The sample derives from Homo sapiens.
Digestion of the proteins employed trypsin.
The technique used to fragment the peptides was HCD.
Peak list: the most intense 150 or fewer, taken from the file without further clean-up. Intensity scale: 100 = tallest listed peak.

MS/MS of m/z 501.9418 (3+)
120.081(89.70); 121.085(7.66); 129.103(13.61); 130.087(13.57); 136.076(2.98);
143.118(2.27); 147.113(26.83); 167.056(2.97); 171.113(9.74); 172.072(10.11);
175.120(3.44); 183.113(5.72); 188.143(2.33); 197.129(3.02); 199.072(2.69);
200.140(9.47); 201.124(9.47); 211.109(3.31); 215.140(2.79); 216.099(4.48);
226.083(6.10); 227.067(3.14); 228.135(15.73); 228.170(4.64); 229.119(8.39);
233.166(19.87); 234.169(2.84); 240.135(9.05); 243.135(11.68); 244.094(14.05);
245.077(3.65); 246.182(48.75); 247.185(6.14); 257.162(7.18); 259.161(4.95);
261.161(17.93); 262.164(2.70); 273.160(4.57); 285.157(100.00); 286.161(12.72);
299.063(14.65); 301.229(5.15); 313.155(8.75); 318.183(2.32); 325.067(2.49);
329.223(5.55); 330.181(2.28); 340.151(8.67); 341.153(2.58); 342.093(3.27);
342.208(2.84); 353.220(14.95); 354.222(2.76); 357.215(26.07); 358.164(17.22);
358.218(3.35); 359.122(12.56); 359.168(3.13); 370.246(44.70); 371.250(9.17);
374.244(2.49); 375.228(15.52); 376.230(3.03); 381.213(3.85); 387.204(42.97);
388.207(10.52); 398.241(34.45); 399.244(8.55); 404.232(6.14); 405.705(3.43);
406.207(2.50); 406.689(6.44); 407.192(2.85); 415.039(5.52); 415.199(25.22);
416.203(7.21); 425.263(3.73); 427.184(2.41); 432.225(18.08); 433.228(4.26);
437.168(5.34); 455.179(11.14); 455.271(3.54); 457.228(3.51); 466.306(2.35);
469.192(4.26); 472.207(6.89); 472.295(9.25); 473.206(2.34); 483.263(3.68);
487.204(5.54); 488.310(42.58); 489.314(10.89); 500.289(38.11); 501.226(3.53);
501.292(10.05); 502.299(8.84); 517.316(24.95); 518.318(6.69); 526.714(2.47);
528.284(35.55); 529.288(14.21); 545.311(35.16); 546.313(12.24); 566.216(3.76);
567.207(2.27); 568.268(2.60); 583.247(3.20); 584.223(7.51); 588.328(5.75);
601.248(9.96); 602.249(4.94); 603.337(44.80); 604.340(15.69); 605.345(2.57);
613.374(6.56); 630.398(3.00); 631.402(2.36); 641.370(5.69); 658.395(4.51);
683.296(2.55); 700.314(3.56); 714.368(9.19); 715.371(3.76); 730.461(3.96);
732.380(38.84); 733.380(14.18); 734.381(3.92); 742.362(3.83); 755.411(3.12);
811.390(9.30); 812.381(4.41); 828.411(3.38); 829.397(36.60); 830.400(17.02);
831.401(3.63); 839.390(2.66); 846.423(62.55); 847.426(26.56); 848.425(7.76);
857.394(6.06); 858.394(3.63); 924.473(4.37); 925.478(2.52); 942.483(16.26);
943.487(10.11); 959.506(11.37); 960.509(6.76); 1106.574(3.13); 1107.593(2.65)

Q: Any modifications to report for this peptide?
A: None to report.

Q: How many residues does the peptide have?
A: Residues: 13.

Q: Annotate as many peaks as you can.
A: y1 +K at 147.113; y2 +V at 246.182; y3 +E at 375.228; y4 +L at 488.310; y5 +D at 603.337; y6 +E at 732.380; y7 +N at 846.423; y8 +L at 959.506; y9 +F at 1106.574; b2 +LG at 171.113; b3 +N at 285.157; b4 +L at 398.241; b5 +F at 545.311; b6 +L at 658.395; y1-18 at 129.103; y1-17 at 130.087; y2-18 at 228.170; y3-18 at 357.215; y6-18 at 714.368; y7-18 at 828.411; y7-17 at 829.397; y7-17^2+ at 415.199; y8-17 at 942.483; b4-17 at 381.213; b5-17 at 528.284; b6-17 at 641.370; b7-17 at 755.411; a2 at 143.118; a3 at 257.162; a4 at 370.246; a5 at 517.316; a6 at 630.398; int. GN at 172.072; int. NL-28 at 200.140; int. DL-28 at 201.124; int. LE-28 at 215.140; int. NE-28 at 216.099; int. NE-18 at 226.083; int. ED-18 at 227.067; int. NL at 228.135; int. DL at 229.119; int. LF-28 at 233.166; int. LE at 243.135; int. NE at 244.094; int. ED at 245.077; int. LF at 261.161; int. EDL-18 at 340.151; int. EDL at 358.164; int. NED at 359.122; int. LFL at 374.244; int. GNLF at 432.225; int. DLEV at 457.228; int. LNED at 472.207; int. EDLE at 487.204; imm(F) at 120.081; imm(F) isotope at 121.085; int. LF-28 isotope at 234.169; y2 isotope at 247.185; int. LF isotope at 262.164; b3 isotope at 286.161; int. EDL-18 isotope at 341.153; y3-18 isotope at 358.218; int. EDL isotope at 359.168; a4 isotope at 371.250; y3 isotope at 376.230; b4 isotope at 399.244; int. GNLF isotope at 433.228; y4 isotope at 489.314; a5 isotope at 518.318; b5-17 isotope at 529.288; b5 isotope at 546.313; y5 isotope at 604.340; y5 2nd isotope at 605.345; a6 isotope at 631.402; y6-18 isotope at 715.371; y6 isotope at 733.380; y6 2nd isotope at 734.381; y7-17 isotope at 830.400; y7-17 2nd isotope at 831.401; y7 isotope at 847.426; y7 2nd isotope at 848.425; y8-17 isotope at 943.487; y8 isotope at 960.509

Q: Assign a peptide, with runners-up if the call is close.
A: LGNLFLNEDLEVK (confidence 99%)

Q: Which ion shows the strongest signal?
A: The signal at m/z 285.157 is annotated b3: the first 3 residues (LGN), charge 1+.

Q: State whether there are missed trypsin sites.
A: There are none.

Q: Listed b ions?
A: b2, b3, b4, b5 and b6.